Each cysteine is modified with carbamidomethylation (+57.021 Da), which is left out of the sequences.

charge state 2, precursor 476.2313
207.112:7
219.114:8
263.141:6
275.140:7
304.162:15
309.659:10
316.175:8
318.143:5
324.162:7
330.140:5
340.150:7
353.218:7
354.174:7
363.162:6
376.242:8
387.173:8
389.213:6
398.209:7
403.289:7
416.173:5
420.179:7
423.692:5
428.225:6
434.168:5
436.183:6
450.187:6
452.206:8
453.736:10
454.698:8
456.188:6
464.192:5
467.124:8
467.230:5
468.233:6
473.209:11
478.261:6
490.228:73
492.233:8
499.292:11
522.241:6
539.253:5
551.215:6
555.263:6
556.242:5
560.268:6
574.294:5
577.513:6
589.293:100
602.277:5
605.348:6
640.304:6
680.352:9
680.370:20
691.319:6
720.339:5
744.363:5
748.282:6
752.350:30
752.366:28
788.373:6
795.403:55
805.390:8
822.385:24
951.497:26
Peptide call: GAAYVGEER (0.99)
Calculated mass: 950.4458 Da; Share of listed intensity explained: 33%; Source protein: PilF-related tetratricopeptide repeat protein (CCNA_02111, A0A0H3C9T5); Neutral mass: 950.448 Da
Labelled peaks: 304.162: y_2 | 363.162: b_4 | 416.173: y_3-NH3 | 467.230: precursor-H2O++ | 490.228: y_4 | 589.293: y_5 | 752.350: y_6 | 805.390: y_7-H2O

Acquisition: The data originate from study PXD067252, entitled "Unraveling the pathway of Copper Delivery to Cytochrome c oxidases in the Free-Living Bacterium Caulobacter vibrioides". The specimen is from Caulobacter vibrioides NA1000. The sample: strain: NA1000; material: whole cells. Proteolysis was carried out with trypsin. Tandem mass spectra were obtained on timsTOF Pro.